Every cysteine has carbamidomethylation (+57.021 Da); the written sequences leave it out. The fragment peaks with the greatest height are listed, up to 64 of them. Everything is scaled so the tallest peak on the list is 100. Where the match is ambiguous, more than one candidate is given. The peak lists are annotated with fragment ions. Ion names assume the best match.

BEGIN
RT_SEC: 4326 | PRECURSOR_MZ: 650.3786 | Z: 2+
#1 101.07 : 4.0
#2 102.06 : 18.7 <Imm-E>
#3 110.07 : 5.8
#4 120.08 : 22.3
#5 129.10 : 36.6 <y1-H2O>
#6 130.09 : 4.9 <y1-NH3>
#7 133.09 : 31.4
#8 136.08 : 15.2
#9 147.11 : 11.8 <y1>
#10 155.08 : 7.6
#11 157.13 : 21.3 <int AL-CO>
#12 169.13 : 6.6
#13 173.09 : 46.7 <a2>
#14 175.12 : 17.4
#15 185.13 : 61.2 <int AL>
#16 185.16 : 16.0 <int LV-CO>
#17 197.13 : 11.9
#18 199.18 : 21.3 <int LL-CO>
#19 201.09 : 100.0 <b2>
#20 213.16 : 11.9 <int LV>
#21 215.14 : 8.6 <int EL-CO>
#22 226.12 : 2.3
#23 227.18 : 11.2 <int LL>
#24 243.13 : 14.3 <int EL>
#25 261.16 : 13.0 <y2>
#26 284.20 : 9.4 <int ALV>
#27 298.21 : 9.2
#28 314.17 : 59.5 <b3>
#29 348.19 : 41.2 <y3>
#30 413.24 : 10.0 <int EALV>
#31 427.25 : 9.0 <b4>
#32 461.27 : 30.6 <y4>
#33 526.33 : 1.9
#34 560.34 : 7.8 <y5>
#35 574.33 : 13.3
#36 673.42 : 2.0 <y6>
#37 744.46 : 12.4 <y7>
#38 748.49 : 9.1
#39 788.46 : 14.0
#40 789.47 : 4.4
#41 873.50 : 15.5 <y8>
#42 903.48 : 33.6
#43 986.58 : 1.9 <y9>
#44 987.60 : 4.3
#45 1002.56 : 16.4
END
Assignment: AELLEALVISNK (0.99)
Modified residues: none
Calculated monoisotopic mass: 1298.7446 Da
Error: -1.5 ppm
Order taken from the database: A1-E2

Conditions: The material is from Arabidopsis thaliana. Conditions of this sample: strain: Col-0; material: roots; treatment: naphthyl acetic acid; dose: 5 µM; time: 3 days after treatment (17 days growth); medium: 0.3x Murashige and Skoog, 1% sucrose, liquid; extract: anti-GFP co-immunoprecipitation of crosslinked microsomes. The sample was digested using trypsin. Measurements were performed with Q Exactive as the instrument.